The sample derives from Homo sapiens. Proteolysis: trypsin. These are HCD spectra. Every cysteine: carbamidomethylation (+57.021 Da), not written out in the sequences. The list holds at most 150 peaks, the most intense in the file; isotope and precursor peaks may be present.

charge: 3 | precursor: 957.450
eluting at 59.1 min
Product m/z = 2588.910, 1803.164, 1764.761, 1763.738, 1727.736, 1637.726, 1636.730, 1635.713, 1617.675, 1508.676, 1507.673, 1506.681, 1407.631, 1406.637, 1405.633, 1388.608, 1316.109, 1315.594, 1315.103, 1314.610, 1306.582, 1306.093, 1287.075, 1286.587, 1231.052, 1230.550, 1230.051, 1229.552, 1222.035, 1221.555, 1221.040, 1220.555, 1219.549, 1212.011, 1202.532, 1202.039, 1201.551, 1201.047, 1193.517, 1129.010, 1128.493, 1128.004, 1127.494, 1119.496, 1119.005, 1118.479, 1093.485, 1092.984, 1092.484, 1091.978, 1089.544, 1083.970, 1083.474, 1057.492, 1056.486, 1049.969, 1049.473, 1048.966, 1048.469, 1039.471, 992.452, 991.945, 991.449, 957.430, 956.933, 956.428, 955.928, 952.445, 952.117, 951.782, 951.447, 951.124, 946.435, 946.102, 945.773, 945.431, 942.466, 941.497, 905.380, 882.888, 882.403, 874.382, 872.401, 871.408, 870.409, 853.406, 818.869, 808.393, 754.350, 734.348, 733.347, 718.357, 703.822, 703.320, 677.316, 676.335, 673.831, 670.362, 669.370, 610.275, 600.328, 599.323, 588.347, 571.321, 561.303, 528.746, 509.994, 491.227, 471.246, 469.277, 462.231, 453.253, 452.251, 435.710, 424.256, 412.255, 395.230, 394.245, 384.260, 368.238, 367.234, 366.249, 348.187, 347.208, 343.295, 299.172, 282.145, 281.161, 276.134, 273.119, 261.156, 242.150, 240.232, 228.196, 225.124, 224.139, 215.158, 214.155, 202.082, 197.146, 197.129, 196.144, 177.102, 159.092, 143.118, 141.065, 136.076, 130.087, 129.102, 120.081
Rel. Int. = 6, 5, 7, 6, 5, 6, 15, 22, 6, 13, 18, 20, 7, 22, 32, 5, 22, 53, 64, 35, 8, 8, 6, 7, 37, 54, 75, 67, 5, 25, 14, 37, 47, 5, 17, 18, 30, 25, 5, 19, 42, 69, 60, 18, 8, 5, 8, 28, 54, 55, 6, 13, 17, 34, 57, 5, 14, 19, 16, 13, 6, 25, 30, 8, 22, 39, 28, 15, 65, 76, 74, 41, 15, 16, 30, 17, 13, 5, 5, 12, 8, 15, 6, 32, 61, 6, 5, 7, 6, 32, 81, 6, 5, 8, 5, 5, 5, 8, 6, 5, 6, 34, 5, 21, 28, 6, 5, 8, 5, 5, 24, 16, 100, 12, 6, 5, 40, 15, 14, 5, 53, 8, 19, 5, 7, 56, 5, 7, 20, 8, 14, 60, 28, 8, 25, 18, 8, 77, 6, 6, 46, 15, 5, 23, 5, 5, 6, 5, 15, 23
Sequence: QLGLGFASNAFQETWYWHGDVNSNK as its M+1 isotope
ID confidence: probable
Chemical formula: C131H181N35O39
Explained intensity: 78%
Bond coverage: 21 of 24
From protein: Lysyl oxidase homolog 2 (LOXL2, Q9Y4K0)
Taxon: Homo sapiens
Observed mass: 2869.328 Da (M+1 peak)
Peak labels: 120.081 -> immonium F | 129.102 -> y(1)-H2O | 130.087 -> y(1)-NH3 | 136.076 -> immonium Y | 159.092 -> immonium W | 202.082 -> internal SN | 214.155 -> a(2) | 215.158 -> a(2) M+1 | 224.139 -> b(2)-H2O | 225.124 -> b(2)-NH3 | 242.150 -> b(2) | 261.156 -> y(2) | 273.119 -> internal ASN | 276.134 -> internal FQ | 281.161 -> b(3)-H2O | 282.145 -> b(3)-NH3 | 299.172 -> b(3) | 348.187 -> y(3) | 384.260 -> a(4) | 394.245 -> b(4)-H2O | 395.230 -> b(4)-NH3 | 412.255 -> b(4) | 435.710 -> y(8)++ | 452.251 -> b(5)-NH3 | 453.253 -> b(5)-NH3 M+1 | 462.231 -> y(4) | 469.277 -> b(5) | 528.746 -> y(9)++ | 561.303 -> y(5) | 599.323 -> b(6)-NH3 | 600.328 -> b(6)-NH3 M+1 | 610.275 -> y(10)++ | 669.370 -> b(7)-H2O | 670.362 -> b(7)-NH3 | 676.335 -> y(6) | 703.320 -> y(11)++ | 703.822 -> y(11)++ M+1 | 733.347 -> y(7) | 734.348 -> y(7) M+1 | 870.409 -> y(8) | 871.408 -> y(8) M+1 | 882.403 -> y(14)++ | 941.497 -> b(10)-H2O | 942.466 -> b(10)-NH3 | 951.124 -> p-H2O+++ | 951.447 -> p-NH3+++ | 951.782 -> p-NH3+++ M+1 | 952.117 -> p-NH3+++ M+2 | 952.445 -> p-NH3+++ M+3 | 991.449 -> y(16)++ | 991.945 -> y(16)++ M+1 | 992.452 -> y(16)++ M+2 | 1039.471 -> y(9)-NH3 | 1048.469 -> y(17)++ | 1048.966 -> y(17)++ M+1 | 1049.473 -> y(17)++ M+2 | 1049.969 -> y(17)++ M+3 | 1056.486 -> y(9) | 1057.492 -> y(9) M+1 | 1083.474 -> y(18)-NH3++ | 1083.970 -> y(18)-NH3++ M+1 | 1089.544 -> b(11)-NH3 | 1091.978 -> y(18)++ | 1092.484 -> y(18)++ M+1 | 1092.984 -> y(18)++ M+2 | 1093.485 -> y(18)++ M+3 | 1119.005 -> y(19)-NH3++ | 1127.494 -> y(19)++ | 1128.004 -> y(19)++ M+1 | 1201.047 -> y(20)++ | 1201.551 -> y(20)++ M+1 | 1219.549 -> y(10) | 1220.555 -> y(10) M+1 | 1221.040 -> y(21)-NH3++ | 1221.555 -> y(10) M+2 | 1229.552 -> y(21)++ | 1230.051 -> y(21)++ M+1 | 1230.550 -> y(21)++ M+2 | 1231.052 -> y(21)++ M+3 | 1306.093 -> y(23)-NH3++ | 1314.610 -> y(23)++ | 1315.103 -> y(23)++ M+1 | 1315.594 -> y(23)++ M+2 | 1388.608 -> y(11)-NH3 | 1405.633 -> y(11) | 1406.637 -> y(11) M+1 | 1407.631 -> y(11) M+2 | 1506.681 -> y(12) | 1507.673 -> y(12) M+1 | 1508.676 -> y(12) M+2 | 1635.713 -> y(13) | 1636.730 -> y(13) M+1 | 1637.726 -> y(13) M+2